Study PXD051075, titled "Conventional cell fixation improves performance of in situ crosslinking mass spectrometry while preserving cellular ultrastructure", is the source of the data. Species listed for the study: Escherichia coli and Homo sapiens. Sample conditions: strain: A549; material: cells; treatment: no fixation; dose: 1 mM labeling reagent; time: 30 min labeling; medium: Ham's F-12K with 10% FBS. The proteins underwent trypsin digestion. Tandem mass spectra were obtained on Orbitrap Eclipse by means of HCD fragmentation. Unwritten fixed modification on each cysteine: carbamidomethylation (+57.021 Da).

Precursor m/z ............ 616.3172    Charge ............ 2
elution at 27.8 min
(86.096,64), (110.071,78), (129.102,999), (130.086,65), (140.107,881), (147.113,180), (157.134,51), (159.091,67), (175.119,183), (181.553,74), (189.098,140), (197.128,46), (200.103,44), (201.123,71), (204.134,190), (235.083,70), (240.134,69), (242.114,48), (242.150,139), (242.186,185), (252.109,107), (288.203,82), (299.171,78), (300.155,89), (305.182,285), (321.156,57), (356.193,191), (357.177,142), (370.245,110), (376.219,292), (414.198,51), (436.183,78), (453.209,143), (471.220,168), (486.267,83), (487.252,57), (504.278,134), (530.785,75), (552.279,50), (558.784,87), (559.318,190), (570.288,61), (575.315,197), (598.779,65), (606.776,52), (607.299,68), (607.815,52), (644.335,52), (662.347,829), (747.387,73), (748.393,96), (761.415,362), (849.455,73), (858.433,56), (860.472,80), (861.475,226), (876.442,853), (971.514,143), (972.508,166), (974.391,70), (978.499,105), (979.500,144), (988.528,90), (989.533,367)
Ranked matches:
* GGGK[+56.0262]DVSAQATGK [high, 90%]
Modifications: propionylation on K4; Elemental formula: C50H86N16O20; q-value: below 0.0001; Organism: Homo sapiens; Precursor neutral mass: 1230.620 Da; Residues whose order the peaks leave open: none
Fragment assignments: [(129.102, "y1-H2O"), (130.086, "y1-NH3"), (147.113, "y1"), (200.103, "internal AQ"), (204.134, "y2"), (242.150, "internal GK[+56.0262]"), (299.171, "internal GGK[+56.0262]"), (300.155, "internal K[+56.0262]D"), (305.182, "y3"), (356.193, "b4"), (357.177, "internal GK[+56.0262]D"), (376.219, "y4"), (414.198, "internal GGK[+56.0262]D"), (453.209, "b5-H2O"), (471.220, "b5"), (486.267, "y5-H2O"), (487.252, "y5-NH3"), (504.278, "y5"), (530.785, "y10^2+"), (552.279, "b6-H2O"), (570.288, "b6"), (575.315, "y6"), (644.335, "y7-H2O"), (662.347, "y7"), (761.415, "y8"), (858.433, "y9-H2O"), (876.442, "y9")]